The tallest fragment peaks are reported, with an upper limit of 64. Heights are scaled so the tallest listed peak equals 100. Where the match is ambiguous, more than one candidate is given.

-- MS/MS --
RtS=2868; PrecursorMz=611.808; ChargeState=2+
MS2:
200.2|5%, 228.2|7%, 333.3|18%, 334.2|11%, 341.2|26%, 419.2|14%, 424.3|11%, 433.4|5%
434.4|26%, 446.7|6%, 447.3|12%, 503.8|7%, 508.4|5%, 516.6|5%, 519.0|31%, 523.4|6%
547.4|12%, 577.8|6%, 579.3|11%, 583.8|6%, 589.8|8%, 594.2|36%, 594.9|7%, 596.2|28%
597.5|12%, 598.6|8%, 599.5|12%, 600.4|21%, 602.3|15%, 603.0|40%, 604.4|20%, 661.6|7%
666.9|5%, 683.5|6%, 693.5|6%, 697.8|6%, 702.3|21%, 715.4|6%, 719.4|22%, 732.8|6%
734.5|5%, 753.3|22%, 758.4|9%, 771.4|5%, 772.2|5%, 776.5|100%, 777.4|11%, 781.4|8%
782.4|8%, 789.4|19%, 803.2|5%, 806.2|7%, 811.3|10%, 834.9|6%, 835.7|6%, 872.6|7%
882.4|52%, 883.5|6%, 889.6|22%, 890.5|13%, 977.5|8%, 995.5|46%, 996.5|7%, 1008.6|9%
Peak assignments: 333.3 [y3 +SAR], 434.4 [y4 +T], 547.4 [y5 +L], 604.4 [y6 +G], 719.4 [y7 +D], 776.5 [y8 +G], 889.6 [y9 +I], 519.0 [y10²⁺ +F], 447.3 [b4], 789.4 [b8], 890.5 [b9 +T], 977.5 [b10 +S], 228.2 [y2-H2O], 758.4 [y8-H2O], 771.4 [b8-H2O], 603.0 [parent-H2O²⁺], 777.4 [y8 M+1]
Best candidate: GEFIGDGLTSAR - 99%
Modifications: none; Monoisotopic mass: 1221.5990 Da; Backbone bonds with an ion: 9 of 11; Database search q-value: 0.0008; Protein match: Tyrosine-protein kinase ephrin type A/B receptor-like domain-containing protein (CGI_10011252, K1R7Y6); Location: 353-364; Neutral mass: 1221.601 Da

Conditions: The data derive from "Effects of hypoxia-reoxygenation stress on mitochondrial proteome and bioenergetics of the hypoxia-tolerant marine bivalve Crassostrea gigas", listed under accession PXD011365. Sample from Magallana gigas. Sample details: material: gill mitochondria. Protease: trypsin. Spectra were acquired by CID fragmentation. Fragment tolerance: 0.5 m/z.